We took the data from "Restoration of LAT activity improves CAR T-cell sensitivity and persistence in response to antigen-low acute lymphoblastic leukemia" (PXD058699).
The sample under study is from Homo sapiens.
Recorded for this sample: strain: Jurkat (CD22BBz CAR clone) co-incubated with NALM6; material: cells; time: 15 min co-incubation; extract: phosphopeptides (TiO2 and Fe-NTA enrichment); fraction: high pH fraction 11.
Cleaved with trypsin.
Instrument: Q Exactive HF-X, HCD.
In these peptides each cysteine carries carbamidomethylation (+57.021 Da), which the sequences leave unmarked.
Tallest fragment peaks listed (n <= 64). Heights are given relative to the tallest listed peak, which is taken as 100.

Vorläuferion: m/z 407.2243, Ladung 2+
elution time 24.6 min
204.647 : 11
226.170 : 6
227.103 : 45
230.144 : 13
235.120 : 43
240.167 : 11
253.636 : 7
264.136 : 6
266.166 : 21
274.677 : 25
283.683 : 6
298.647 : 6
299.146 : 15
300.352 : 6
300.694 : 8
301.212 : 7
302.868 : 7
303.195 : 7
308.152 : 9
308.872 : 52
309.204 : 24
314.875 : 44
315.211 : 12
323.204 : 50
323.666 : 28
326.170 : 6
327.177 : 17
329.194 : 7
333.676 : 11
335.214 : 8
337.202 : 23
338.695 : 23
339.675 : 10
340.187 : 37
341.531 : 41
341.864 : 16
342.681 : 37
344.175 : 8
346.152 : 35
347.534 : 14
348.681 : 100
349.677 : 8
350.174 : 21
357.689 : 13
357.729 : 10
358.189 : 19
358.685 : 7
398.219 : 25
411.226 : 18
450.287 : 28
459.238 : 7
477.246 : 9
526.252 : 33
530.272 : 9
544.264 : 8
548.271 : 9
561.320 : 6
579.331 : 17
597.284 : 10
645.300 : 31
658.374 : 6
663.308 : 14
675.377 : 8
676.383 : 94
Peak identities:
* 235.120 = b2
* 266.166 = y2
* 337.202 = y3
* 338.695 = y6^2
* 340.187 = PEL internal
* 346.152 = b3-18
* 398.219 = precursor-18^2
* 411.226 = PELA internal
* 450.287 = y4
* 459.238 = b4-18
* 477.246 = b4
* 526.252 = PELAD internal
* 530.272 = b5-18
* 561.320 = y5-18
* 579.331 = y5
* 645.300 = b6-18
* 658.374 = y6-18
* 663.308 = b6
* 676.383 = y6
First choice: HPELADK(+4) [confident, 99%]
PTMs: a SILAC label on K7 | Elemental formula: C35H52[2H]4N10O12 | Theoretical neutral mass: 812.4330 Da | Mass error: +1.3 ppm | Intensity explained: 38% | Cleavages seen: 6 of 6 | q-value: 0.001 | Stretches of unproven order: none